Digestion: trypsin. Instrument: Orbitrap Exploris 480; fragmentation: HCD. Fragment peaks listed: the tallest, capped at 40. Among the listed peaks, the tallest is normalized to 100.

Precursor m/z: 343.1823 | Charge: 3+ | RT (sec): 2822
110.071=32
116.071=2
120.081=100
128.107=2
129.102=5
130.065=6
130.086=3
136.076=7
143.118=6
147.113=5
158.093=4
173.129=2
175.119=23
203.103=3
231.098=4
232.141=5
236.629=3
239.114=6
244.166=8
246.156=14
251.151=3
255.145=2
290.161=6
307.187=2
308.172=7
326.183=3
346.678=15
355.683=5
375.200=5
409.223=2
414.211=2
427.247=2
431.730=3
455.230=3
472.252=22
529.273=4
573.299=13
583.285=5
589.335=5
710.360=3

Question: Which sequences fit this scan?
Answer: FGLHTPEAR, probability 0.99

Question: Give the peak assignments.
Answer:
y1	175.12
y2	246.16
y3	375.20
y4	472.25
y4 2+	236.63
y5	573.30
y6	710.36
y6 2+	355.68
y1-NH3	158.09
y6-H2O 2+	346.68
y8-H2O 2+	431.73
int HT	239.11
int LH	251.15
int GLH	308.17
int GLHT	409.22
immonium H	110.07
immonium F	120.08

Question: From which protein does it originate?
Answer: coproporphyrinogen oxidase (692932, A0A8R2R9N0), residues 355 to 363.

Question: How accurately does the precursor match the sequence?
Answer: Calc. m/z 343.1822, error +0.4 ppm.